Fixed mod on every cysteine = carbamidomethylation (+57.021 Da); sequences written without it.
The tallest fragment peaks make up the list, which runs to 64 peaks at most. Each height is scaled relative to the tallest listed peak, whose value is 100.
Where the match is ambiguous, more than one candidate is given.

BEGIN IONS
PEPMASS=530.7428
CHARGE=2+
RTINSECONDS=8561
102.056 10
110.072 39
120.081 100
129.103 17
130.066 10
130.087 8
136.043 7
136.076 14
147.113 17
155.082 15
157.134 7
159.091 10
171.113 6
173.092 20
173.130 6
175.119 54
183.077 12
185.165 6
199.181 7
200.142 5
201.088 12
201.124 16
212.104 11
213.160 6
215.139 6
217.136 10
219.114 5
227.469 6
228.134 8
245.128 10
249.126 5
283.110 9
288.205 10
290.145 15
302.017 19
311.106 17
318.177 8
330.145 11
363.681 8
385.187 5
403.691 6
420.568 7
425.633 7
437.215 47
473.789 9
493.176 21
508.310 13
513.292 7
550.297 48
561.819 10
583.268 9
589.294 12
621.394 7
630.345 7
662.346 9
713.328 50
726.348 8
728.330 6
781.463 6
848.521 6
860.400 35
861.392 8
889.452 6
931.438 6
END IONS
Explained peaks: 175.12 -> y1; 290.15 -> y2; 437.22 -> y3; 550.30 -> y4; 713.33 -> y5; 860.40 -> y6; 931.44 -> y7; 201.09 -> b2; 183.08 -> b2-H2O; 330.15 -> b3-H2O; 493.18 -> b4-H2O; 102.06 -> a1; 173.09 -> a2; 219.11 -> AF internal; 283.11 -> FM[+31.9898]-CO internal; 311.11 -> FM[+31.9898] internal; 120.08 -> Imm-F
Top hit: EAFM[+31.9898]LFDR (confidence 0.90)
Modifications: dioxidation on M4
Calculated mass: 1059.4695 Da
Precursor error: +1.4 ppm
Bonds covered: 7 of 7
Source protein: Myosin light chain 3 (MYL3, P08590)
Protein positions: 56-63
Taxon: Homo sapiens
Residues whose order the peaks leave open: none

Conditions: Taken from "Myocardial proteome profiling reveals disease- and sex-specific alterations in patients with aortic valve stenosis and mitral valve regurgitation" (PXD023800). Sample source (organism): Homo sapiens. Experimental condition: run type: pooled QC; method: Q Exactive HF-X, label-free data-dependent acquisition, unfractionated. Enzymatic digestion was performed using trypsin. Fragmentation was done with HCD.